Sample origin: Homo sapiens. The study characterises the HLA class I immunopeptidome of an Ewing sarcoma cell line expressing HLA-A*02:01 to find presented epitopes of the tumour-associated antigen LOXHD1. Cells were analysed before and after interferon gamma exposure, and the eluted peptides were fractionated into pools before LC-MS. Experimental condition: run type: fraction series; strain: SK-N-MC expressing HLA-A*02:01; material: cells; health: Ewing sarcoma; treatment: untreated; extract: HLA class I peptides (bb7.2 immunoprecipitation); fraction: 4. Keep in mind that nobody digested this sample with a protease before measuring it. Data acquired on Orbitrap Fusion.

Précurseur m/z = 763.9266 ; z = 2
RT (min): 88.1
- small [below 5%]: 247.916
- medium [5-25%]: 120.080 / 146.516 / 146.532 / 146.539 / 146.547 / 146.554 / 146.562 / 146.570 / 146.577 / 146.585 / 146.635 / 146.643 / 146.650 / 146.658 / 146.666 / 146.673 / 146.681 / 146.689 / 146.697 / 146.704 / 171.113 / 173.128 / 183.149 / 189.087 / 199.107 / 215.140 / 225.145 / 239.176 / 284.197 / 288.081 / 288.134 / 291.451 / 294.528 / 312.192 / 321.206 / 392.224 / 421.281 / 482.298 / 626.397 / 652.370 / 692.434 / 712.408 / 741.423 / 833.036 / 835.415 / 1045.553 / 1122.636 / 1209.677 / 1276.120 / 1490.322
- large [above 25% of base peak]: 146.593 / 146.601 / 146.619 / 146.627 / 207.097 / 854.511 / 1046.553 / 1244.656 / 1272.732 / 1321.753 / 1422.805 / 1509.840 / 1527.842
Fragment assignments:
ion	m/z
b_2	171.113
y_2-H2O	189.087
y_2	207.097
b_3	284.197
b_5	482.298
b_7	692.434
y_8	835.415
y_10	1045.553
Proposed sequence: GLLPTPITQQASLTS (highly likely, 90%)
Modifications: none
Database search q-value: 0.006
Measured neutral mass: 1525.839 Da
Stretches of unproven order: G1-L2, P4-T5, P6-I7, T8-L13, T14-S15